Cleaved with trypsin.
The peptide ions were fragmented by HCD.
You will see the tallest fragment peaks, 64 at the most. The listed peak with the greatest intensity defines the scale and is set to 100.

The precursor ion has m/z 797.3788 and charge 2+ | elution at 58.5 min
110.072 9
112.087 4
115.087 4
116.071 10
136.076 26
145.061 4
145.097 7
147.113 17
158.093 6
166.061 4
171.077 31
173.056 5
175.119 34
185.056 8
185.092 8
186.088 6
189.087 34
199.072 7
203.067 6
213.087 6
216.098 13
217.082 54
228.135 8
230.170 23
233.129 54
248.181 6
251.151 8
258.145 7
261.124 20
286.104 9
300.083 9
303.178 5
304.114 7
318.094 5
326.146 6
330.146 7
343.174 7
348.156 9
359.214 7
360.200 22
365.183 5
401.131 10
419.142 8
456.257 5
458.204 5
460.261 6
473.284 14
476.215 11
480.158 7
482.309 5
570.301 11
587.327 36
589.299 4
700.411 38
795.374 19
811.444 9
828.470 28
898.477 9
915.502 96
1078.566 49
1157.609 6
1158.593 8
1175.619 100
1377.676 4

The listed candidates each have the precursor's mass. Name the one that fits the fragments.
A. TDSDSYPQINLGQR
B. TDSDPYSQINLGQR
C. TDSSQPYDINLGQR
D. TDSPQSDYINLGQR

Choice B, TDSDPYSQINLGQR.

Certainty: 0.99
Peak assignments: [(1175.62, "y10"), (915.50, "y8"), (233.13, "PY-CO internal"), (217.08, "b2"), (1078.57, "y9"), (700.41, "y6"), (587.33, "y5"), (189.09, "a2"), (175.12, "y1"), (828.47, "y7"), (136.08, "Imm-Y"), (360.20, "y3"), (261.12, "PY internal"), (473.28, "y4"), (216.10, "SQ internal"), (476.22, "PYSQ internal"), (570.30, "y5-NH3"), (401.13, "b4-H2O"), (286.10, "b3-H2O"), (898.48, "y8-NH3"), (348.16, "PYS internal"), (811.44, "y7-NH3"), (300.08, "DSD-H2O internal"), (419.14, "b4"), (185.09, "DP-CO internal"), (1158.59, "y10-NH3"), (228.14, "IN internal"), (185.06, "DS-H2O internal"), (304.11, "b3"), (330.15, "PYS-H2O internal"), (199.07, "b2-H2O"), (343.17, "y3-NH3"), (203.07, "DS internal"), (213.09, "DP internal"), (186.09, "GQ internal"), (1157.61, "y10-H2O"), (158.09, "y1-NH3"), (456.26, "y4-NH3"), (318.09, "DSD internal"), (303.18, "y2"), (1377.68, "y12"), (589.30, "PYSQI internal"), (112.09, "Imm-R-NH3")]